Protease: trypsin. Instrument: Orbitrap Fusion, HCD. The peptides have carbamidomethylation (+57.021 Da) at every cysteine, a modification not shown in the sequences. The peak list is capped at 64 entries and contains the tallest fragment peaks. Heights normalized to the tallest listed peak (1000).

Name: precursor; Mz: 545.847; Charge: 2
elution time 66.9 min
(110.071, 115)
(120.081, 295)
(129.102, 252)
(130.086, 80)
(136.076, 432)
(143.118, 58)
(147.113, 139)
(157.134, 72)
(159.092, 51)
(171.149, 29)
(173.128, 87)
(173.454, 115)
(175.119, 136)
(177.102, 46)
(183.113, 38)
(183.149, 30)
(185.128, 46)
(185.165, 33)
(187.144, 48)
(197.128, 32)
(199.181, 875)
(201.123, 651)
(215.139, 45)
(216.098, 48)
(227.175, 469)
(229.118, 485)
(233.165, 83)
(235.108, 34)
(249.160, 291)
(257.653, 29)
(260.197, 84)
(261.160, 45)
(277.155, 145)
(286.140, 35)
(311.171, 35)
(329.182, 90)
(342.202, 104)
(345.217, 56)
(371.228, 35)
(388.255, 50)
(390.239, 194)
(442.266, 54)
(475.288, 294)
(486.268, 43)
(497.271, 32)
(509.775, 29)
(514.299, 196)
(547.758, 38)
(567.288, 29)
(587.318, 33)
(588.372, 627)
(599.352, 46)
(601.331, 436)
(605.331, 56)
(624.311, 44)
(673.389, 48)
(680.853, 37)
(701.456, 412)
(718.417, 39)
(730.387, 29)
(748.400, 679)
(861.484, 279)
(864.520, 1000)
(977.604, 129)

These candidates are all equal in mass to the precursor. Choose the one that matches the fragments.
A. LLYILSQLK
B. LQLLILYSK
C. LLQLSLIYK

A
The matched b and y ions number 10 for A, 2 for B and 4 for C.

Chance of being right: 0.99
Labelled peaks: y1-H2O (129.102), y1-NH3 (130.086), imm(Y) (136.076), y1 (147.113), int LS-CO (173.128), int LS-H2O (183.113), a2 (199.181), int LS (201.123), int SQ (216.098), b2 (227.175), int LY-CO (249.160), y2 (260.197), int LY (277.155), int LSQ-H2O (311.171), int LSQ (329.182), y3-NH3 (371.228), y3 (388.255), b3 (390.239), int ILSQ (442.266), y4 (475.288), y5 (588.372), y6 (701.456), y7 (864.520), y8 (977.604)